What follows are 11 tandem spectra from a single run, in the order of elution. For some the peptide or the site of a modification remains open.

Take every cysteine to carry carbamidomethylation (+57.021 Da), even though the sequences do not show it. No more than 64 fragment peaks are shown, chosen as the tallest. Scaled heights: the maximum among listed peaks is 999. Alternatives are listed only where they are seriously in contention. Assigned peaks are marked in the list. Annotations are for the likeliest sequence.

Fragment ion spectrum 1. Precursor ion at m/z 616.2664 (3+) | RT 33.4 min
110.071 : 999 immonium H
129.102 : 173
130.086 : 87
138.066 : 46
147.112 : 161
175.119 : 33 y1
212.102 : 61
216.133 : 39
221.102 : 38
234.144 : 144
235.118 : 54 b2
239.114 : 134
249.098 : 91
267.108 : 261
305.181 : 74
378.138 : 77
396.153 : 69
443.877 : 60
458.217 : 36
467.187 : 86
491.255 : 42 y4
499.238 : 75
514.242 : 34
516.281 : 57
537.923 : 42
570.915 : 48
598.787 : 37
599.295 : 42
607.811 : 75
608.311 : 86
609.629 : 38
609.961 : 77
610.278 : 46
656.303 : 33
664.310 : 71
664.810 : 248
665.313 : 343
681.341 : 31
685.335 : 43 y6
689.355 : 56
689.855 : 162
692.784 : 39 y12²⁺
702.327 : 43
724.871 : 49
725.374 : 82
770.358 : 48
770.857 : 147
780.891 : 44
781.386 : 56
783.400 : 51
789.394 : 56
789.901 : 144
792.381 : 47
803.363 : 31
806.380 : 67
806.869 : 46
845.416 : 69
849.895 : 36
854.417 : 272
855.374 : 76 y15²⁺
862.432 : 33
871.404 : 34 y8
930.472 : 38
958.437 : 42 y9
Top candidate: HPLDHECSGEGHQTSR
Certainty: 0.99
Explained intensity: 23%
Taxon: Mus musculus

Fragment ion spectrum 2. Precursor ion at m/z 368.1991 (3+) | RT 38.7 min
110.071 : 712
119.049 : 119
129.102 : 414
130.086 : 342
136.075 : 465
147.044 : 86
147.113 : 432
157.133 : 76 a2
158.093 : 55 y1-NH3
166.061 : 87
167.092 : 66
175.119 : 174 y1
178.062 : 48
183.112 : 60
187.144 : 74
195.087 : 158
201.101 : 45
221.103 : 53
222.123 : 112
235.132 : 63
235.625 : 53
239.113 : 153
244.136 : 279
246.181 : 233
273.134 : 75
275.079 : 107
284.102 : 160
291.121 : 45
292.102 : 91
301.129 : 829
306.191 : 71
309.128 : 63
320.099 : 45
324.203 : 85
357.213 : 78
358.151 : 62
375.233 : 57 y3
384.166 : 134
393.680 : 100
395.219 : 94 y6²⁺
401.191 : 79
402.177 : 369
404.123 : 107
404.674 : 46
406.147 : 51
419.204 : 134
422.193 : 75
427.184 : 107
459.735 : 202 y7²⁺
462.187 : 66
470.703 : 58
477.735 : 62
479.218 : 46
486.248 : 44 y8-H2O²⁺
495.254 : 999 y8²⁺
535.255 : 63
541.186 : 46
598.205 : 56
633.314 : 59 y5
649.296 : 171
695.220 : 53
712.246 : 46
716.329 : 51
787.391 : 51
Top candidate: LAEREETVR
Certainty: 0.99
Explained intensity: 19%
Taxon: Mus musculus

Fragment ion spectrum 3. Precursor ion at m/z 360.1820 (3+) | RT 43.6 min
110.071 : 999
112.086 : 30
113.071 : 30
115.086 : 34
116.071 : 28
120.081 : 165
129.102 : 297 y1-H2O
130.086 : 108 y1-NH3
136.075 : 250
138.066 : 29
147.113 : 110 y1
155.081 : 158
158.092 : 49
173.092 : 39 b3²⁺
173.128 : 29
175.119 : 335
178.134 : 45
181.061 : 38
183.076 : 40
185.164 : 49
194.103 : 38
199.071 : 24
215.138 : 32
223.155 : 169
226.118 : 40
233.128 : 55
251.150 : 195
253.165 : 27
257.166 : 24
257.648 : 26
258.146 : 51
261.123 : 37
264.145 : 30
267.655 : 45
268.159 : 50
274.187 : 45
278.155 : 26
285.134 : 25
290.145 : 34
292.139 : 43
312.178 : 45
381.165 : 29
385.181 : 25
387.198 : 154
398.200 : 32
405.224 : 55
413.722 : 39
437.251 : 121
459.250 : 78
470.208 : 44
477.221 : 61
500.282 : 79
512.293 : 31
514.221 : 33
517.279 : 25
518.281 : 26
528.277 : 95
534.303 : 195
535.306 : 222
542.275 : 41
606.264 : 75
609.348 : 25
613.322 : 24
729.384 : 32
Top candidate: KTDTEEEVK
Certainty: 0.30

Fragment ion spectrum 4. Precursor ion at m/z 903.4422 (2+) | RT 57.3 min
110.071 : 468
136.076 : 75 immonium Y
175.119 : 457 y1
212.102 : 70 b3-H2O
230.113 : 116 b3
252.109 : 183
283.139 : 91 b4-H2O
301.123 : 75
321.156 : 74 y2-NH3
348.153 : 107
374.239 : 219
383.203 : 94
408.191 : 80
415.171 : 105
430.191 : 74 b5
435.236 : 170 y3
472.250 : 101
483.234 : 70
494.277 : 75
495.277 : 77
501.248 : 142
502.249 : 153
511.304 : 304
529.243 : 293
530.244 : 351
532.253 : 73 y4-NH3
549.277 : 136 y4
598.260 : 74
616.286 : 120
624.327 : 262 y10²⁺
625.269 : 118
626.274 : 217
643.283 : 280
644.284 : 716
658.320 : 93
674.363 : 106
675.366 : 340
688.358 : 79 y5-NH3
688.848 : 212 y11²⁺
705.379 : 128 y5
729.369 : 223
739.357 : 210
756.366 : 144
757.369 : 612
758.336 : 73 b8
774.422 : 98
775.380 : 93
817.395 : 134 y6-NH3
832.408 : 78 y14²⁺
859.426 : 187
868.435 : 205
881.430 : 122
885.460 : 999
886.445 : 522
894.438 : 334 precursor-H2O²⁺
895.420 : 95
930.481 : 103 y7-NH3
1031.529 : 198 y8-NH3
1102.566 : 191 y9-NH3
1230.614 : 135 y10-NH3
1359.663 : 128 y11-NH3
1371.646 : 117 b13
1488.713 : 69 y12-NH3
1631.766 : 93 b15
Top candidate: AASAEEQATIERNPYR
Certainty: 0.99
Explained intensity: 30%
Taxon: Mus musculus

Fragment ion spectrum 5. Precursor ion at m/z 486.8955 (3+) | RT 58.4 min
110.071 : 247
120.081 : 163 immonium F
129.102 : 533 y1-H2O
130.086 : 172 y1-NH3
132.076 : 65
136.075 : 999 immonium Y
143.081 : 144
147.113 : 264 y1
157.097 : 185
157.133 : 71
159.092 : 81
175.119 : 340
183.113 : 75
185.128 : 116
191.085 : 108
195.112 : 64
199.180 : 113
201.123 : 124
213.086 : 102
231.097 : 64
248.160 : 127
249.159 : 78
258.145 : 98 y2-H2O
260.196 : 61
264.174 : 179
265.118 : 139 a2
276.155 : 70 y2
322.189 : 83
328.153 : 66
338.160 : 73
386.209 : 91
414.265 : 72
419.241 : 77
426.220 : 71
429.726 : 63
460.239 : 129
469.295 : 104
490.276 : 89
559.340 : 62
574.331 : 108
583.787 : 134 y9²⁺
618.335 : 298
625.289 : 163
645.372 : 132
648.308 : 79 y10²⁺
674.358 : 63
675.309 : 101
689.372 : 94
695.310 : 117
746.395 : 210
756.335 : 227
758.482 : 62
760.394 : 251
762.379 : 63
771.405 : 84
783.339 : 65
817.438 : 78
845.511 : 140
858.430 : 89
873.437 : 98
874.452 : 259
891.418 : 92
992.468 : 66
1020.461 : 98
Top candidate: YEVFRTEEEEK
Certainty: 0.90
Explained intensity: 30%

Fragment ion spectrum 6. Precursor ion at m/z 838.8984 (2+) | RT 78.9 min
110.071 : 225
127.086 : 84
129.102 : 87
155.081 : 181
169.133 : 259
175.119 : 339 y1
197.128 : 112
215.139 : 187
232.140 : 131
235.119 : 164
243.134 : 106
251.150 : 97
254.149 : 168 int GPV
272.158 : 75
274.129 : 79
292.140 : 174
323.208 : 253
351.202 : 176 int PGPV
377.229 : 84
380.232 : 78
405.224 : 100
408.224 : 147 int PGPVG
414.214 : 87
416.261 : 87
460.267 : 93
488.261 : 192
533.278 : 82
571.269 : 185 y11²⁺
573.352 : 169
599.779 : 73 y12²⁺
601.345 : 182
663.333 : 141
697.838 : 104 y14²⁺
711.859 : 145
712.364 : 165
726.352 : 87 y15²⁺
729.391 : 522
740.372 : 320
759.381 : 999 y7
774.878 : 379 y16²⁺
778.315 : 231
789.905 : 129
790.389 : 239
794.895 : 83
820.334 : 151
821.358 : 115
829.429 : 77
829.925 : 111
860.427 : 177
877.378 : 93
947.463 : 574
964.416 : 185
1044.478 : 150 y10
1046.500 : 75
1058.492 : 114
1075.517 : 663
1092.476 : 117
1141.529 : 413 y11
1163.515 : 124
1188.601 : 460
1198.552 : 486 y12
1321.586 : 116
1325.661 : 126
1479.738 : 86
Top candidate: GAPGPVGPP(+15.99)GDPGLMGER
Certainty: 0.60
Runners-up: GAPGPVGPPGDPGLM(+15.99)GER (prob. 0.30)
The site of the modification is ambiguous.
Taxon: Mus musculus

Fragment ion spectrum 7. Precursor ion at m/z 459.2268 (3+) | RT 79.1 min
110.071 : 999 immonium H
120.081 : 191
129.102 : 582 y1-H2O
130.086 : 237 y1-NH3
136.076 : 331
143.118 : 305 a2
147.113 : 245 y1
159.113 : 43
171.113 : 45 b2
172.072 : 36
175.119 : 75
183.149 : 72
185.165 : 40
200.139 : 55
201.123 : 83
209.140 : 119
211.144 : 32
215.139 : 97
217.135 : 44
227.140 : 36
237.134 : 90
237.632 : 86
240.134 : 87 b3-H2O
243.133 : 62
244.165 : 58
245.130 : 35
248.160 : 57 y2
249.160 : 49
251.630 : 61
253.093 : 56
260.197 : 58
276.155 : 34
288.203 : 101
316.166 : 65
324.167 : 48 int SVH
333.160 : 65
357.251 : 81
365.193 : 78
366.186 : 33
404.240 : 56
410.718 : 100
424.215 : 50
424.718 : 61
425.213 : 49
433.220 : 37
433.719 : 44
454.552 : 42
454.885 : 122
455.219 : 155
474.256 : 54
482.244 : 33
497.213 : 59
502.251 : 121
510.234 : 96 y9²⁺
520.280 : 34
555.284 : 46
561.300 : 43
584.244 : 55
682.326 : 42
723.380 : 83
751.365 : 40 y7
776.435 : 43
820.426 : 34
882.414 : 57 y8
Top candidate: GLSVHMDMASVTK
Certainty: 0.99
Explained intensity: 44%
Taxon: Mus musculus

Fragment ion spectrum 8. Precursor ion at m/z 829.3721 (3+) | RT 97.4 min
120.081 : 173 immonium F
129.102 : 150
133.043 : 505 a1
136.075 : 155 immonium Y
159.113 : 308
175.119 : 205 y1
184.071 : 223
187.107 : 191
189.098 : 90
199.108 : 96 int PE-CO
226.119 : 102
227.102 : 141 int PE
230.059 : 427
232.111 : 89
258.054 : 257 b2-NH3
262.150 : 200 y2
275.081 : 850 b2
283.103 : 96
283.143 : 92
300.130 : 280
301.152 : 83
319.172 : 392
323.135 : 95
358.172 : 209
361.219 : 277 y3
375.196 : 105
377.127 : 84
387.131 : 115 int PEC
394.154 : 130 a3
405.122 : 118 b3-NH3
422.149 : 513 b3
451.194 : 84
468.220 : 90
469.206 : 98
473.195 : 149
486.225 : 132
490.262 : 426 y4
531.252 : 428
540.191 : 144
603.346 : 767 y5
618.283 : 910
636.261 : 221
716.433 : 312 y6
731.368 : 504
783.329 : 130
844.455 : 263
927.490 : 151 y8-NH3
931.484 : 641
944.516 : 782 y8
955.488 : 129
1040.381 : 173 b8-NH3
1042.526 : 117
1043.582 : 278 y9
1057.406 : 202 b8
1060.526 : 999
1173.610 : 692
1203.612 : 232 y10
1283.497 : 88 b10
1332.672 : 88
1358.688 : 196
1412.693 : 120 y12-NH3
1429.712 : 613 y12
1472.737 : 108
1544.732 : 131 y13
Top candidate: CNFYDNKDPECVNNLLEVSR
Certainty: 0.99
Explained intensity: 47%
Taxon: Mus musculus
Probably co-isolated: SVNGQIESLISPDGSR, 2+, precursor 829.92. Ions: b2 187.107, b3 301.152, y3 319.172, b4 358.172, y5 531.252, y6 618.283, y7 731.368, y8 844.455, y9 931.484, y10 1060.526, y11 1173.610, y13 1358.688, y14 1472.737

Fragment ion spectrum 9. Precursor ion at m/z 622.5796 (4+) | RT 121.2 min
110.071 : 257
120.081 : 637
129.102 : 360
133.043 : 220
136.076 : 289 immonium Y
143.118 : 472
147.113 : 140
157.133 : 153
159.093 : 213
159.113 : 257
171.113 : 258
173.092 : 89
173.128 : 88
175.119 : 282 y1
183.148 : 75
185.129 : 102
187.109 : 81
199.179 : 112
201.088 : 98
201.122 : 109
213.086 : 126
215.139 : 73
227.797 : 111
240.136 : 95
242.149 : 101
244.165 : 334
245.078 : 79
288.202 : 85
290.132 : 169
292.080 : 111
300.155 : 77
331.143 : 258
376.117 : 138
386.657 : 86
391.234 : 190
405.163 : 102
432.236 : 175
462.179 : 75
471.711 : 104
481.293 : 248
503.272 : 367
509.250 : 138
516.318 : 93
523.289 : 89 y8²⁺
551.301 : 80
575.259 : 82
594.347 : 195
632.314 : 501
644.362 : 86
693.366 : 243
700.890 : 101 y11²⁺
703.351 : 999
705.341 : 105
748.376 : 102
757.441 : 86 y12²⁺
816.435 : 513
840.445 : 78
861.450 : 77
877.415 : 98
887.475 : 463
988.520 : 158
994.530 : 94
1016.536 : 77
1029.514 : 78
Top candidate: EYGPSTEPLLLLEEIEKENKR
Certainty: 0.60
Probably co-isolated: AVCMLSNTTAIAEAWAR, 3+, precursor 622.31. Ions: b2 171.113, b3 331.143, y3 432.236, y4 503.272, y5 632.314, y6 703.351, y7 816.435, y8 887.475, y9 988.520

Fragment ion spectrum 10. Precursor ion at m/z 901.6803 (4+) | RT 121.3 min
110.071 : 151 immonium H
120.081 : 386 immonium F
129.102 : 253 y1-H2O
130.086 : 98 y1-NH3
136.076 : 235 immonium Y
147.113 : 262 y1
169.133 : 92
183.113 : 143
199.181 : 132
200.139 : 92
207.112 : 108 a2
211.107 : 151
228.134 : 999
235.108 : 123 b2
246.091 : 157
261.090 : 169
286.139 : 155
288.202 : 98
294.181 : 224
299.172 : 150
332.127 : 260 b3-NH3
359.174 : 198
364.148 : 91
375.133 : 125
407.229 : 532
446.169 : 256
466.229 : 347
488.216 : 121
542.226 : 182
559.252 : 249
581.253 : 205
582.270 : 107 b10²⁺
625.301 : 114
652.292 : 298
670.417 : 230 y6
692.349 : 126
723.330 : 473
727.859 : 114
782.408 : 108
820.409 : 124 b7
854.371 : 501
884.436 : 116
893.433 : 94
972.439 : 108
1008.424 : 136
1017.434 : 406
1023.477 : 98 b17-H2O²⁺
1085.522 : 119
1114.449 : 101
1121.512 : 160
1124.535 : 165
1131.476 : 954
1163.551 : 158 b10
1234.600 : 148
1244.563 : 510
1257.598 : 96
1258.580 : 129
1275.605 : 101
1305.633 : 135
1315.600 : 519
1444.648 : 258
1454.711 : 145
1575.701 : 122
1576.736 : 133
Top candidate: FSNRPFALDDLDDYEKHFTVMNYDPDVVLK
Certainty: 0.60
Probably co-isolated: LNMEAINYMAADGDFK, 2+, precursor 901.90. Ions: b2 228.134, y2 294.181, b3 359.174, y4 466.229, b4 488.216, b5 559.252, y5 581.253, y6 652.292, y7 723.330, y8 854.371, y9 1017.434, y10 1131.476, y11 1244.563, y12 1315.600, y13 1444.648

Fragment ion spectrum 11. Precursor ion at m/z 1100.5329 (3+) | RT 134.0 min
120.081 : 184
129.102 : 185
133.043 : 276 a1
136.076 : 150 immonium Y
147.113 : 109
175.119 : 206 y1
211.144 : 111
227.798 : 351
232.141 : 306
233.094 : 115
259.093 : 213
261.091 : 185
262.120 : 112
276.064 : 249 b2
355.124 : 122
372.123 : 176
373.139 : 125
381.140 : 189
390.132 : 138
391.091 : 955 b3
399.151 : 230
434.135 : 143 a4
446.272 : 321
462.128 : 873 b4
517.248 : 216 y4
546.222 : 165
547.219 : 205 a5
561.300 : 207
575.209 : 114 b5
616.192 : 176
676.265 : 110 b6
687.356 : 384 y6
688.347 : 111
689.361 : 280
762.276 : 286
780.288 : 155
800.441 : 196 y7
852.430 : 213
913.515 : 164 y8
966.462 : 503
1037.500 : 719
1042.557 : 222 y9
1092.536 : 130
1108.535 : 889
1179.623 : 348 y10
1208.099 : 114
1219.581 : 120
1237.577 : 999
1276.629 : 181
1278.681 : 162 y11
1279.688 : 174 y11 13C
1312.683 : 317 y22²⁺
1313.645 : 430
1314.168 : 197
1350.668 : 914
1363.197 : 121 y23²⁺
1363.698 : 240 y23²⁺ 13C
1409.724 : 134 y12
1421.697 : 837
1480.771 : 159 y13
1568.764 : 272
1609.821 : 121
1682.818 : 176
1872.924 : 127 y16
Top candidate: CDDAITPLLNQWTYQAMVHELLGINNNR
Certainty: 0.99
Explained intensity: 35%
Taxon: Mus musculus

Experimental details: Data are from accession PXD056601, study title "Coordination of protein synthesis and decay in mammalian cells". The sample derives from Mus musculus. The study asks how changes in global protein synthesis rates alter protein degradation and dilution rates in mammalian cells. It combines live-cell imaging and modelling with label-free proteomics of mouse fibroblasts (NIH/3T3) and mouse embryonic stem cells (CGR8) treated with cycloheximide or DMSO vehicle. Protein cleavage by trypsin. For these measurements the instrument was Orbitrap Exploris 480 and fragmentation was done by HCD.